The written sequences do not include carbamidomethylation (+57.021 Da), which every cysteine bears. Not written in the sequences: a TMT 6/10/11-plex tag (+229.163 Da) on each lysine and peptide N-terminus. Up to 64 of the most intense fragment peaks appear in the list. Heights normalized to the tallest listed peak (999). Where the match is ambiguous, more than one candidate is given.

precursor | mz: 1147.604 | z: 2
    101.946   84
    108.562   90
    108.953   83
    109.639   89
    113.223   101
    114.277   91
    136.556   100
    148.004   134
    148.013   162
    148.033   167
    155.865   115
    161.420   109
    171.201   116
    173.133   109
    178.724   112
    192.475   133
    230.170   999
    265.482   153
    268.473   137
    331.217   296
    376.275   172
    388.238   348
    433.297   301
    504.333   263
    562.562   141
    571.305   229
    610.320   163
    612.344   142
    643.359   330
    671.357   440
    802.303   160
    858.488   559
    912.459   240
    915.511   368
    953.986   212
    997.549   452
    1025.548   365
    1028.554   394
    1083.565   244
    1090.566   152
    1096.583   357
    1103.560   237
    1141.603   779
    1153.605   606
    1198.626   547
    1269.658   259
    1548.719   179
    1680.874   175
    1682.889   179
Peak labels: y1+ = 376.28 | y2+ = 433.30 | y3+ = 504.33 | y7+ = 858.49 | y8+ = 915.51 | y9+ = 1028.55 | y10+ = 1141.60 | y10++ = 571.31 | y11+ = 1198.63 | y12+ = 1269.66 | y17+ = 1680.87 | y19++ = 953.99 | b1+ = 331.22 | b2+ = 388.24 | b5+ = 671.36 | b8+ = 912.46 | b9+ = 1025.55 | b10+ = 1096.58 | b11+ = 1153.61 | a5+ = 643.36 | a9+ = 997.55 | tag ion = 230.17
Call: TGP[Oxidation]P[Oxidation]GPSGIAGP[Oxidation]P[Oxidation]GP[Oxidation]P[Oxidation]GAAGK [0.75]
Neutral mass: 2293.193 Da

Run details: The sample originates from Mus musculus. Digestion of the proteins employed trypsin. Mass spectrometer used: Orbitrap Fusion Lumos.